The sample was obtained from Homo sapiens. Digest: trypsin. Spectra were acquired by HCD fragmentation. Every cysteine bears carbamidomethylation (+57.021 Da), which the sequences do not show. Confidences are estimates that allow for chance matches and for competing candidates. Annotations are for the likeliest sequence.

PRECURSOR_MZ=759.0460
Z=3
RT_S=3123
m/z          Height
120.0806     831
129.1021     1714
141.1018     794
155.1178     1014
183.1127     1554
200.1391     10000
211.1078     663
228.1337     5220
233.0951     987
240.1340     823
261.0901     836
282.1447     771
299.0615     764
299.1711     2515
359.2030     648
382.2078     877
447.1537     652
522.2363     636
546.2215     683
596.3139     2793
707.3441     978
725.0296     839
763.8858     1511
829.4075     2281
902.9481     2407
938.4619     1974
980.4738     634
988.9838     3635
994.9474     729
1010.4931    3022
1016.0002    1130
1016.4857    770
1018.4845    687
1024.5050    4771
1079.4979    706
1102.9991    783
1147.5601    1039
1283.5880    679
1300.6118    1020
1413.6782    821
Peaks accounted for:
m/z 596.3139: y5
m/z 1010.4931: y9
m/z 1147.5601: y10
m/z 829.4075: y14++
m/z 902.9481: y15++
m/z 938.4619: y16++
m/z 988.9838: y17++
m/z 1024.5050: y18++
m/z 228.1337: b2
m/z 299.1711: b3
m/z 129.1021: y1-H2O
m/z 980.4738: y17-NH3++
m/z 1016.0002: y18-NH3++
m/z 211.1078: b2-NH3
m/z 282.1447: b3-NH3
m/z 382.2078: b4-H2O
m/z 200.1391: a2
m/z 120.0806: Imm-F
Candidates, best first: {"NLATAFM[Oxidation]IIHHPESTPHQSK": "fair", "NLATAFMIIH[Oxidation]HPESTPHQSK": "speculative"}
The doubt is over which residue is modified.
Organism: Homo sapiens | Precursor neutral mass: 2274.116 Da